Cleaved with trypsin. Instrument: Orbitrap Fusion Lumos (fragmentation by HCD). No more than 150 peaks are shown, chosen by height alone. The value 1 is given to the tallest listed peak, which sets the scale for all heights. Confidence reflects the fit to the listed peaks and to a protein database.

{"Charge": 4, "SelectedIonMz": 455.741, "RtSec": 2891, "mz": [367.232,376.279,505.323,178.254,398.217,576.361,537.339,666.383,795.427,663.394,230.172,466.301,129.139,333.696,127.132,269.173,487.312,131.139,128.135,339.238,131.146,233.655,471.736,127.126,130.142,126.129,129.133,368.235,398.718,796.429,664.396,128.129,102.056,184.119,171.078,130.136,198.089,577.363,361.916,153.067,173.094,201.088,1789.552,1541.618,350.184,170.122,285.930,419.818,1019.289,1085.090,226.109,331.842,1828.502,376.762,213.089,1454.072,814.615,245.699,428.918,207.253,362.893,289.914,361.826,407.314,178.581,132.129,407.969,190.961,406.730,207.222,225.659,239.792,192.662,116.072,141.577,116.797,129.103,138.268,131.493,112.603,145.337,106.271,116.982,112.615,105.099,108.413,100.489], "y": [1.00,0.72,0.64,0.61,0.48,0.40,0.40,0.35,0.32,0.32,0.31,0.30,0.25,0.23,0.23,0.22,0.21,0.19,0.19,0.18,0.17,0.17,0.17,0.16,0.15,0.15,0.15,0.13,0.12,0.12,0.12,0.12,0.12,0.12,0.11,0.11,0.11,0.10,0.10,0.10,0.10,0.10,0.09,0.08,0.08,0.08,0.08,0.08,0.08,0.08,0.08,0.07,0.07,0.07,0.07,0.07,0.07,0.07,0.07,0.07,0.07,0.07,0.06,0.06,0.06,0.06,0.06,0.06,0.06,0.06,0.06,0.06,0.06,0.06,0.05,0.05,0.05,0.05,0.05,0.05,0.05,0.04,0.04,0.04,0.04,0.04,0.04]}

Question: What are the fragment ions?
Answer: 376.279 = y1; 505.323 = y2; 576.361 = y3; 663.394 = y4; 367.232 = b1; 184.119 = b1^2+; 466.301 = b2; 233.655 = b2^2+; 537.339 = b3; 269.173 = b3^2+; 666.383 = b4; 333.696 = b4^2+; 795.427 = b5; 398.217 = b5^2+; 471.736 = b6^2+; 487.312 = y2-18; 339.238 = a1; 173.094 = int. AE-28; 201.088 = int. AE; 102.056 = immonium E; 230.172 = cleaved tag; 126.129 = reporter ion; 127.126 = reporter ion; 127.132 = reporter ion; 128.129 = reporter ion; 128.135 = reporter ion; 129.133 = reporter ion; 129.139 = reporter ion; 130.136 = reporter ion; 130.142 = reporter ion; 131.139 = reporter ion; 131.146 = reporter ion; 368.235 = b1 13C; 398.718 = b5^2+ 13C; 577.363 = y3 13C; 664.396 = y4 13C; 796.429 = b5 13C

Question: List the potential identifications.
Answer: [TMT6plex]-HVAEEM[Oxidation]NTSAEK[TMT6plex] (confidence 99%)